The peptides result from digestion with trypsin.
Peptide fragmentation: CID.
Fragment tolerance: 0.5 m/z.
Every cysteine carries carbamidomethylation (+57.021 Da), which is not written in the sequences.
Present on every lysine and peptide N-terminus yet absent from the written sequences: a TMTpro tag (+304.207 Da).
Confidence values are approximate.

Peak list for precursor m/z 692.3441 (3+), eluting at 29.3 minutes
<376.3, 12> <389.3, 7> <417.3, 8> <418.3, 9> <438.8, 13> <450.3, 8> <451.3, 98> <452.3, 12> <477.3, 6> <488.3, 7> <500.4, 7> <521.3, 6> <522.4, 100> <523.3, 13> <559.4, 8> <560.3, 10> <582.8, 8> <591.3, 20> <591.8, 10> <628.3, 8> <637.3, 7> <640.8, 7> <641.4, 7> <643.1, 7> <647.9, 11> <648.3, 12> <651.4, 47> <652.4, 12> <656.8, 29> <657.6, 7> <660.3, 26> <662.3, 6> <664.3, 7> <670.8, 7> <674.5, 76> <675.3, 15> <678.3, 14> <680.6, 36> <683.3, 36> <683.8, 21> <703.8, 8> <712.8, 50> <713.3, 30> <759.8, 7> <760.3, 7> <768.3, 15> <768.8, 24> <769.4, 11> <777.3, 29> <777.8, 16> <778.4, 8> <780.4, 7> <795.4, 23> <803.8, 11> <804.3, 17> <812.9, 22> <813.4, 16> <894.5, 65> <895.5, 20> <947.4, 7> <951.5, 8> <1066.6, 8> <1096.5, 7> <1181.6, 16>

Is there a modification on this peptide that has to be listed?
No modification to report.

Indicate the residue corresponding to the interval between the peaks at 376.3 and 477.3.
The gap equals 101.0 and corresponds to threonine (T), which has a residue mass of 101.0.

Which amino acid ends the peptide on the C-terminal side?
Lysine, K.

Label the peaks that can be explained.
[(451.3, "y(1) +K"), (522.4, "y(2) +A"), (651.4, "y(3) +E"), (780.4, "y(4) +E"), (640.8, "y(9)^2"), (376.3, "b(1) +A"), (477.3, "b(2) +T"), (637.3, "b(3) +C"), (795.4, "b(5) +GT"), (951.5, "b(7) +VG"), (1066.6, "b(8) +D"), (648.3, "b(10)^2 +DN"), (712.8, "b(11)^2 +E"), (777.8, "b(12)^2 +E"), (812.9, "b(13)^2 +A"), (768.3, "b(12)-18^2"), (803.8, "b(13)-18^2"), (591.3, "b(9)^2 or y(8)^2"), (894.5, "y(5) or b(6)"), (1181.6, "y(8) or b(9)"), (452.3, "y(1)+i"), (523.3, "y(2)+i"), (652.4, "y(3)+i")]

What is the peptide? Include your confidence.
- ATCGTVGDDNEEAK - very high

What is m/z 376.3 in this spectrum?
m/z 376.3, ion b(1), the first residue (A), charge 1+.

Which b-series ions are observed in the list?
b1, b2, b3, b5, b7, b8, b10, b11, b12 and b13.

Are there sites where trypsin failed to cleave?
None present.

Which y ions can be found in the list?
y1, y2, y3, y4 and y9.